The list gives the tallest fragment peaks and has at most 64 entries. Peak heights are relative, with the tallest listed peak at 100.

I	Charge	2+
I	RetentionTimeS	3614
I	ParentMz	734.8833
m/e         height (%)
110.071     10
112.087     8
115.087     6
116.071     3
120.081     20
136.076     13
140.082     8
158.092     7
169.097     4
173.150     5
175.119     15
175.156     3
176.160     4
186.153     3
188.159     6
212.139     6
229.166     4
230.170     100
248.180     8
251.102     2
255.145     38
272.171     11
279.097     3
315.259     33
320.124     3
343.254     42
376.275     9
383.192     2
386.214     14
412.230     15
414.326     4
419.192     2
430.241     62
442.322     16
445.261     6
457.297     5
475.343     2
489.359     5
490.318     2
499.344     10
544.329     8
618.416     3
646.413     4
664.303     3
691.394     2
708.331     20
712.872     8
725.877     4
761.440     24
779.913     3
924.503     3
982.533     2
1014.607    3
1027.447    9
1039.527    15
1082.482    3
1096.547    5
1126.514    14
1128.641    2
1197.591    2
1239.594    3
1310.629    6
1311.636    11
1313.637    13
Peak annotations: y1 +R 175.119, y2 +P 272.171, y4 +GT 430.241, y6 +YD 708.331, y9 +GFD 1027.447, y10 +V 1126.514, b1 +[TMT6plex]-I 343.254, b2 +V 442.322, b3 +G 499.344, b4 +F 646.413, b5 +D 761.440, b6 +Y 924.503, b7 +D 1039.527, b8 +G 1096.547, b9 +T 1197.591, y1-NH3 158.092, y2-NH3 255.145, y4-H2O 412.230, a1 315.259, a2 414.326, a4 618.416, parent-H2O++ 725.877, internal-DY-CO 251.102, internal-DY 279.097, internal-GFD 320.124, internal-VGFD 419.192, immonium R-NH3 112.087, immonium F 120.081, immonium Y 136.076, cleaved tag 230.170
Likeliest peptide: [TMT6plex]-IVGFDYDGTPR
Reliability: 0.99
PTMs: a TMT 6/10/11-plex tag on the N-terminus
Formula: C64[13C]4H102N15[15N]O20
Error: -2.7 ppm
Share of listed intensity explained: 73%
From protein: Proteasome 20S subunit alpha 8 (PSMA8, I3JTN0)
Protein positions: 154-164
Protein's organism: Oreochromis niloticus
Neutral mass: 1467.752 Da
Peptide ends: one end was not made by the enzyme
Order not fixed by the main ion series: none

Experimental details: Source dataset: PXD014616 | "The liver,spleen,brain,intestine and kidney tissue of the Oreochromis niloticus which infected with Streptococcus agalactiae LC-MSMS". The material is from Oreochromis niloticus niloticus. Conditions of this sample: fraction: 10. Digestion of the proteins employed trypsin. The spectra come from Q Exactive, and fragmentation was by HCD.